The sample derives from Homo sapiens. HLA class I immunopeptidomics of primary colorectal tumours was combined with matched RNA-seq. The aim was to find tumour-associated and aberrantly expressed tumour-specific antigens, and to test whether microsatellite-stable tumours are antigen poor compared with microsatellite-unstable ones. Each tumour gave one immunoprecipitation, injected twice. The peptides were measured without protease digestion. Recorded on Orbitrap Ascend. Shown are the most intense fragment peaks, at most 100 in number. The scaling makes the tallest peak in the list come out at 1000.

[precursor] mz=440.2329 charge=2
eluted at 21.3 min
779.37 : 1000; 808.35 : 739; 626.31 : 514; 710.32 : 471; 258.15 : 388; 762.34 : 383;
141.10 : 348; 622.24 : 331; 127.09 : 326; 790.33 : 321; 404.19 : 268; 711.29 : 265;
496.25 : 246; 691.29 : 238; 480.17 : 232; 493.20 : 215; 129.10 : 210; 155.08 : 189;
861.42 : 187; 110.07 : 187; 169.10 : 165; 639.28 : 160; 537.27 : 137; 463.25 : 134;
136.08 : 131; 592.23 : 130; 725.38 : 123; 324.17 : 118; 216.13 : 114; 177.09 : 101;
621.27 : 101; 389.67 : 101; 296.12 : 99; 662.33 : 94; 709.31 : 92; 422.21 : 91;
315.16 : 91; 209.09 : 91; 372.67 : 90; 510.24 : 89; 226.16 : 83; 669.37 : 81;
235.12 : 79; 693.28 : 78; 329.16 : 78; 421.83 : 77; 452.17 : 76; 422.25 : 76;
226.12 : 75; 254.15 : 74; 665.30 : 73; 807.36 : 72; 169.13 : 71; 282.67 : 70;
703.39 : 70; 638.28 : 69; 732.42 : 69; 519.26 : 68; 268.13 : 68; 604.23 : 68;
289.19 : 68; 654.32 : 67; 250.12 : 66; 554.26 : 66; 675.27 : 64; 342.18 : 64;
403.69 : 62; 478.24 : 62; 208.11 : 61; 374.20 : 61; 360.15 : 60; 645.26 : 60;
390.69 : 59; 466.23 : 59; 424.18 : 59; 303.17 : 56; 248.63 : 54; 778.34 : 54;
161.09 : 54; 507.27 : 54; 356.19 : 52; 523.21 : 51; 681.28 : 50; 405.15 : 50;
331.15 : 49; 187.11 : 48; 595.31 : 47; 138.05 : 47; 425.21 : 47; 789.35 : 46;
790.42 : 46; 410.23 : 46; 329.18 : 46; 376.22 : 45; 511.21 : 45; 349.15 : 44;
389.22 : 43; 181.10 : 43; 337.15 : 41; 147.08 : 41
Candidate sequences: {"GPVYSSKAA": "90%"}
Modified residues: none; Molecular formula: C39H62N10O13; Calculated mass: 878.4498 Da; Precursor mass error: +1.7 ppm; Bonds covered: 6 of 8; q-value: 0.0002; Protein: Adenylosuccinate synthetase isozyme 2 (ADSS2, P30520); Position in protein: 167-175; Organism: Homo sapiens; Precursor neutral mass: 878.451 Da
Fragment matches:
- 161.09: y2
- 289.19: y3
- 376.22: y4
- 463.25: y5
- 626.31: y6
- 725.38: y7
- 155.08: b2
- 254.15: b3
- 127.09: a2
- 226.16: a3
- 136.08: Y immonium